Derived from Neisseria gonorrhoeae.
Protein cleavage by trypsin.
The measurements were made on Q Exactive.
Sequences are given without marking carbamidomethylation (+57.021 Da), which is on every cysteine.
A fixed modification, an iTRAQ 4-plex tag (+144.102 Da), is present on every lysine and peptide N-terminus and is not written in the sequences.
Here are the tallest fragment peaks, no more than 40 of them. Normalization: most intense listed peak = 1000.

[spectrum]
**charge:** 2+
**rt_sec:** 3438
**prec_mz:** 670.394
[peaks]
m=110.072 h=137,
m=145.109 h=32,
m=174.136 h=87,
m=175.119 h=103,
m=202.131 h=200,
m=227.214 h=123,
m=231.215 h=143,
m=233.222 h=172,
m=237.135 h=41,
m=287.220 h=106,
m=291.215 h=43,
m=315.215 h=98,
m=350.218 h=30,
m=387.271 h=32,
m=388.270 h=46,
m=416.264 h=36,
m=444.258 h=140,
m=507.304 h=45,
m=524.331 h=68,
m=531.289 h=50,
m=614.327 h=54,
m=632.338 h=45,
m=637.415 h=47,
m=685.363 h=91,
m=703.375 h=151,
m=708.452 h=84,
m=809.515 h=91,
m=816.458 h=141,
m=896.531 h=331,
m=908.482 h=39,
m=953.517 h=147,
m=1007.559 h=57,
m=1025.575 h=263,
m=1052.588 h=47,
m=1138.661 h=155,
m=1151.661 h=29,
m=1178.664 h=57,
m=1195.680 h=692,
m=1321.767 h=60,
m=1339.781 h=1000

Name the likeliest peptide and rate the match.
GIESTALHVLR
How sure: secure, 99%

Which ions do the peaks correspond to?
y1 +R	175.119
y3 +VL	387.271
y4 +H	524.331
y5 +L	637.415
y6 +A	708.452
y8 +ST	896.531
y9 +E	1025.575
y10 +I	1138.661
b1 +G	202.131
b2 +I	315.215
b3 +E	444.258
b4 +S	531.289
b5 +T	632.338
b6 +A	703.375
b7 +L	816.458
b8 +H	953.517
b9 +V	1052.588
y4-NH3	507.304
y9-H2O	1007.559
b5-H2O	614.327
b6-H2O	685.363
a1	174.136
a2	287.220
a3	416.264
prec	1339.781
internal-HV	237.135
internal-LHV	350.218
immonium H	110.072
intact tag	145.109

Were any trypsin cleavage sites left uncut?
Zero missed sites.

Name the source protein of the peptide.
Ribonuclease E (rne, A0AB74EBY0), residues 412 to 422; the same sequence is also encoded elsewhere (other genes: 1).

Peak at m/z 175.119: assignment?
m/z 175.119 corresponds to y1, i.e. the last residue (R), charge 1+.